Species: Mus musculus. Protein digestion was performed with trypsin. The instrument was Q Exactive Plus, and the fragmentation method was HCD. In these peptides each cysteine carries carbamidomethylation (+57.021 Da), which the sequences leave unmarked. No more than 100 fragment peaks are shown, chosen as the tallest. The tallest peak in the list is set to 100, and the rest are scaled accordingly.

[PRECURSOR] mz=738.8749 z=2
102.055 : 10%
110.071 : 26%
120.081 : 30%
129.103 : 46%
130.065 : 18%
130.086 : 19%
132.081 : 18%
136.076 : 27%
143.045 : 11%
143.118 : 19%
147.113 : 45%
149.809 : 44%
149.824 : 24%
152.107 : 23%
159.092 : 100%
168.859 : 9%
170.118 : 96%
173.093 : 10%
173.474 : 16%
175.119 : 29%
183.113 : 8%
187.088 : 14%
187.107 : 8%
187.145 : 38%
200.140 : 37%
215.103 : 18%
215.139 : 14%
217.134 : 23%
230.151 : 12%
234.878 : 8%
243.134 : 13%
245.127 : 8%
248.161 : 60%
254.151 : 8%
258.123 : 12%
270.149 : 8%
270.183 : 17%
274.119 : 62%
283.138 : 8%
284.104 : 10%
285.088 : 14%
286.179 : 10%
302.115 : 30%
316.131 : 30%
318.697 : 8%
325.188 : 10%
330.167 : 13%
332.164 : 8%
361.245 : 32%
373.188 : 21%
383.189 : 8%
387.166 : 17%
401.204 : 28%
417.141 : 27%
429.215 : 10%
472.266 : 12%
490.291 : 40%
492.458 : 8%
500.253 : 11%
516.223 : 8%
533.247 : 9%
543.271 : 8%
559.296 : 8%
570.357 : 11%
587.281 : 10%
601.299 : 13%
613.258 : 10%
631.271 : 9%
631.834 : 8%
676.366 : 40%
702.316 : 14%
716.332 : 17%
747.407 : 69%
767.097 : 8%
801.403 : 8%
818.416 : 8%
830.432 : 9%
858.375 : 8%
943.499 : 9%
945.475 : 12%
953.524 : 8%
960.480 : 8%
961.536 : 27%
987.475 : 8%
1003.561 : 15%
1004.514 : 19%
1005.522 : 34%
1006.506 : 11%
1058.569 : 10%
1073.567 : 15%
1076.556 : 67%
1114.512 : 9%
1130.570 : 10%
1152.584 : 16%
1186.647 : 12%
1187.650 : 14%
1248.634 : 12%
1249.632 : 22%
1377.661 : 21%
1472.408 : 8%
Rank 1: VDWDK[+86.0368]AWEITK
Probability correct: 90%
Formula: C69H101N15O21
Precursor mass error: +3.8 ppm
Source protein: Glycogen phosphorylase, brain form (Pygb, Q8CI94)
Position in protein: 360-370
Organism: Mus musculus
Precursor neutral mass: 1475.735 Da
Identified fragments: imm. E 102.055, y1-H2O 129.103, y1-NH3 130.086, y1 147.113, imm. W 159.092, a2 187.107, b2 215.103, y2-H2O 230.151, y2 248.161, y3 361.245, a3 373.188, internal AWE 387.166, internal DK[+86.0368]A 401.204, internal DWD 417.141, internal WEI 429.215, y7-H2O 2+ 472.266, y4 490.291, internal AWEI 500.253, internal WDK[+86.0368]A 587.281, internal K[+86.0368]AWE 601.299, internal DWDK[+86.0368] 631.271, y9 2+ 631.834, y5 676.366, y6 747.407, y7 961.536, y8-H2O 1058.569, y8 1076.556, y10 1377.661